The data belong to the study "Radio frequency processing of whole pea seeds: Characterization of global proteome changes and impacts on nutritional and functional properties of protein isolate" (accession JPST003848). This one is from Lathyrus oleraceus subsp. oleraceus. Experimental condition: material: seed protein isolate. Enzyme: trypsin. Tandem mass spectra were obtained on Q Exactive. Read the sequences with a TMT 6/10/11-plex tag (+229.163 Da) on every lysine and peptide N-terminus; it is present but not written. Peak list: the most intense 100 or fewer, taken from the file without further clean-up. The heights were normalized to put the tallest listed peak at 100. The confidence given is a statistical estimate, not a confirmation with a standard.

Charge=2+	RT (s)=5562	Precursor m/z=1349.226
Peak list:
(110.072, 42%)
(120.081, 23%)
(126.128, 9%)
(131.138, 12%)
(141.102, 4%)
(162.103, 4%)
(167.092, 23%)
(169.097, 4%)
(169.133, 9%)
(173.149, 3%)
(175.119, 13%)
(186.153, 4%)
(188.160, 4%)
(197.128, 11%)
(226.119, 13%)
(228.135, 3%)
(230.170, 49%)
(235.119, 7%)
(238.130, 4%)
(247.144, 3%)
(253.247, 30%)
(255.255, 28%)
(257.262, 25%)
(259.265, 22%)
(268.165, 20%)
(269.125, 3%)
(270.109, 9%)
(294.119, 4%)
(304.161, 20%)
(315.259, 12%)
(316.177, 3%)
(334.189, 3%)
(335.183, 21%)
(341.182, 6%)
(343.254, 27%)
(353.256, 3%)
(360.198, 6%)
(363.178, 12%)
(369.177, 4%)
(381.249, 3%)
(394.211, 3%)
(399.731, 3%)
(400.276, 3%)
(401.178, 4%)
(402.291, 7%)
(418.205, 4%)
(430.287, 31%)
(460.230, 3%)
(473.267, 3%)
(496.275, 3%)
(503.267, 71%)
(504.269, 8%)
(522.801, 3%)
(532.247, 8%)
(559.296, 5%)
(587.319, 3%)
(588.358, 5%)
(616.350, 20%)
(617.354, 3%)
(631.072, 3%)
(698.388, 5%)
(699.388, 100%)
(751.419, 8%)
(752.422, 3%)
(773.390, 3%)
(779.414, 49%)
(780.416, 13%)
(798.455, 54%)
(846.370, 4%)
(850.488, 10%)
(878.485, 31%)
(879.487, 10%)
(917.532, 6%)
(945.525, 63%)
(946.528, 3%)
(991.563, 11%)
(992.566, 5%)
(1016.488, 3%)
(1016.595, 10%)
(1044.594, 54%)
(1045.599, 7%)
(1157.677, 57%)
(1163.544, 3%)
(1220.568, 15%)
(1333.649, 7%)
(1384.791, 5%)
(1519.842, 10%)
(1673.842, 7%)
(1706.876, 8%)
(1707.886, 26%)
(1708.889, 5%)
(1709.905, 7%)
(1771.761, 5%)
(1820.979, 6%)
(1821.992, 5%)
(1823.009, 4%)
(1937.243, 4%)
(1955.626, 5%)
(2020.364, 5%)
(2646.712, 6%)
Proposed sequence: TGDIYVIPAGSVFYLVNIGEGQR
How sure: very likely
PTMs: only the fixed ones
Explained intensity: 27%
Backbone bonds with an ion: 8 of 22
Protein match: Cupin type-1 domain-containing protein (KIW84_076090, A0A9D4VX01)
Species: Pisum sativum
Observed mass: 2696.437 Da
Residues whose order the peaks leave open: T1-D3, P8-V16, N17-E20, G21-Q22
Fragment matches: 175.12 y1; 360.20 y3; 773.39 y7; 1706.88 y16; 503.27 b3; 616.35 b4; 779.41 b5; 878.49 b6; 991.56 b7; 588.36 a4; 751.42 a5; 850.49 a6; 120.08 immonium F; 230.17 tag ion; 126.13 tag reporter; 131.14 tag reporter; 504.27 b3 isotope; 617.35 b4 isotope; 752.42 a5 isotope; 780.42 b5 isotope; 879.49 b6 isotope; 992.57 b7 isotope